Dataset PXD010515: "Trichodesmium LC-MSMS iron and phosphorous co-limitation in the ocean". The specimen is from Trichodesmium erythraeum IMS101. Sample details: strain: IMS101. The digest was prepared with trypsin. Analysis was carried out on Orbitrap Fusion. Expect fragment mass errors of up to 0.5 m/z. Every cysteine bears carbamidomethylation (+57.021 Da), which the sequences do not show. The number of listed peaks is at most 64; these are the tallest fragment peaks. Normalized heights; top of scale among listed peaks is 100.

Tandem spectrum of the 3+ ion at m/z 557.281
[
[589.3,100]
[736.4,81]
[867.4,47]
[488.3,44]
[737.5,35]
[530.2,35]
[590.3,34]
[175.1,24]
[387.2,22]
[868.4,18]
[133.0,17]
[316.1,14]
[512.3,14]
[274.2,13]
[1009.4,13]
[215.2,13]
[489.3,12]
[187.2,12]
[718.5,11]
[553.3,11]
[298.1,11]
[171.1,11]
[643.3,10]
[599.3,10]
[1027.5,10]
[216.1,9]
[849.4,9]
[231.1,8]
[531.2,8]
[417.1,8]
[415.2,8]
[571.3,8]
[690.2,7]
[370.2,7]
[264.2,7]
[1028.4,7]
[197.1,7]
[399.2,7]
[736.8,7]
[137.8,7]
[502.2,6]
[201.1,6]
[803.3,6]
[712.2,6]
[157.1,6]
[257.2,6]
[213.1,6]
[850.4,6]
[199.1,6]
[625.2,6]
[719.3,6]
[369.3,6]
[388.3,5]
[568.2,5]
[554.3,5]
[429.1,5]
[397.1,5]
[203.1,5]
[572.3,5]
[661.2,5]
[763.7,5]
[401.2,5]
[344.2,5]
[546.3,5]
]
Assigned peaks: y1 +R 175.1 | y2 +V 274.2 | y3 +L 387.2 | y4 +T 488.3 | y5 +T 589.3 | y6 +F 736.4 | y7 +M 867.4 | y8 +C 1027.5 | b2 +LT 215.2 | b3 +E 344.2 | b4 +A 415.2 | b5 +D 530.2 | b6 +I 643.3 | b7 +C 803.3 | y1-H2O 157.1 | y3-NH3 370.2 | y6-H2O 718.5 | y7-H2O 849.4 | y8-H2O 1009.4 | b2-H2O 197.1 | b4-H2O 397.1 | b5-H2O 512.3 | b6-H2O 625.2 | a2 187.2 | a3 316.1 | a5 502.2 | y3 isotope 388.3 | y4 isotope 489.3 | b5 isotope 531.2 | y5 isotope 590.3 | y6-H2O isotope 719.3 | y7 isotope 868.4 | y8 isotope 1028.4
Peptide call: LTEADICMFTTLVR [99%]
Monoisotopic mass: 1668.8215 Da
Matched intensity: 71%
Bond coverage: 12 of 13
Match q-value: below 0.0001
From protein: Glutathione S-transferase-like (Tery_4511, Q10W78)
Organism: Trichodesmium erythraeum